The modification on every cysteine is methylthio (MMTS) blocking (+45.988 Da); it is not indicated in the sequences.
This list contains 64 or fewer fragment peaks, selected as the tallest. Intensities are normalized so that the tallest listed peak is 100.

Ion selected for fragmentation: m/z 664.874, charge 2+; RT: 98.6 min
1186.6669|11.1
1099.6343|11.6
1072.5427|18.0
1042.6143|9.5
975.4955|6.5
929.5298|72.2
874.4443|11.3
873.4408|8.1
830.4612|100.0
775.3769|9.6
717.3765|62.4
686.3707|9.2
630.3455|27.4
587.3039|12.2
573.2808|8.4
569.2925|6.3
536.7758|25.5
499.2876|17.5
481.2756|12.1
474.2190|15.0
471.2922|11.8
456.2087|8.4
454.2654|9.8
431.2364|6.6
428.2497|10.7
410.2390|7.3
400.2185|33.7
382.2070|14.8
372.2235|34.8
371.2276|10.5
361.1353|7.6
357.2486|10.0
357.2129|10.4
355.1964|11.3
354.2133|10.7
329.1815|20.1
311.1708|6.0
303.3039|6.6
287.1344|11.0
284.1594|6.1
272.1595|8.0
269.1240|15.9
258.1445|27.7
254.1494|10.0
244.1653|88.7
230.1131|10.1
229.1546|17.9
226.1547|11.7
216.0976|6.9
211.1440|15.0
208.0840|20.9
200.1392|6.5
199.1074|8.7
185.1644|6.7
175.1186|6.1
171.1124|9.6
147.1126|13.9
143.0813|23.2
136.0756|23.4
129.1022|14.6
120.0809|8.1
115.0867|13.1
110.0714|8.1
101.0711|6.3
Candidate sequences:
1. AASGLVLSGSEIPK | 0.99
Modifications: none
Explained intensity: 67%
Backbone bonds with an ion: 10 of 13
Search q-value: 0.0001
Taxon: Mus musculus
Neutral mass: 1327.733 Da
Stretches of unproven order: G9-E11
Matched peaks: a2+ 115.0867, y1-H2O+ 129.1022, b2+ 143.0813, y1+ 147.1126, internal-GL 171.1124, internal-IP 211.1440, internal-ASG 216.0976, y2-H2O+ 226.1547, b3+ 230.1131, y2+ 244.1653, internal-SGL 258.1445, b4-H2O+ 269.1240, b4+ 287.1344, internal-ASGL 329.1815, internal-SGLV 357.2129, y3+ 357.2486, internal-SGSE 361.1353, a5+ 372.2235, b5-H2O+ 382.2070, b5+ 400.2185, a6+ 471.2922, b6-H2O+ 481.2756, b6+ 499.2876, y6+ 630.3455, y7+ 717.3765, y8+ 830.4612, y9+ 929.5298, y10+ 1042.6143, y11+ 1099.6343, y12+ 1186.6669

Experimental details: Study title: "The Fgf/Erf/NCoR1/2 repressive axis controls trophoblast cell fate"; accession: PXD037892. The sample is from Mus musculus. Sample conditions: strain: TSGFP trophoblast stem cell line; material: trophoblast stem cells; genotype: Tbl1x-3xFlag overexpression; treatment: PD0325901; dose: 3 µM; extract: anti-FLAG co-immunoprecipitation of nuclear extract, on-bead digest; method: Q Exactive HF. Digestion: trypsin. Dissociation method: HCD.